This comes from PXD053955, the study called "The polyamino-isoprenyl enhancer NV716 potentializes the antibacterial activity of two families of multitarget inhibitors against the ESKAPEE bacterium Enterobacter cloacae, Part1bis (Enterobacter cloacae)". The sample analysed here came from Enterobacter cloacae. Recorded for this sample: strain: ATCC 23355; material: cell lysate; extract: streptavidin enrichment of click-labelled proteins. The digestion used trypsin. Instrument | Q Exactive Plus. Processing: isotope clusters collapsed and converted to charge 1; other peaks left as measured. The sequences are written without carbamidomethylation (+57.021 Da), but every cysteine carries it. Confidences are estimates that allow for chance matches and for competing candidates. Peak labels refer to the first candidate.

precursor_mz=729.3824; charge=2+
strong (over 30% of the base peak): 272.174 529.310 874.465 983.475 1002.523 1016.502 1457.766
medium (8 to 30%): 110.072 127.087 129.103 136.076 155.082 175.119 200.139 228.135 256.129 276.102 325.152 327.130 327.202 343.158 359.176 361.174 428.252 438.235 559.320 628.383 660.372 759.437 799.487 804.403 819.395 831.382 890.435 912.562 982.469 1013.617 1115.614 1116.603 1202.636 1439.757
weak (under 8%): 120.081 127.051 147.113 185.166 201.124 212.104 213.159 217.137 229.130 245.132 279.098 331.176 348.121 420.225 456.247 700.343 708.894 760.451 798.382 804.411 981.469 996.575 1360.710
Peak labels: 175.119 [y(1) +R], 559.320 [y(5)], 660.372 [y(6) +T], 759.437 [y(7) +V], 874.465 [y(8) +D], 1002.523 [y(9) +Q], 1115.614 [y(10) +I], 1202.636 [y(11) +S], 1360.710 [y(13) +GT], 155.082 [b(2) +PG], 256.129 [b(3) +T], 343.158 [b(4) +S], 456.247 [b(5) +I], 325.152 [b(4)-H2O], 438.235 [b(5)-H2O], 127.087 [a(2)], 228.135 [a(3)], 428.252 [a(5)], 1457.766 [precursor]
Putative peptide: PGTSIQDVTGEVVR, 0.99
Mods: none
Chemical formula: C61H104N18O23
Precursor error: -1.3 ppm
Bonds covered: 10 of 13
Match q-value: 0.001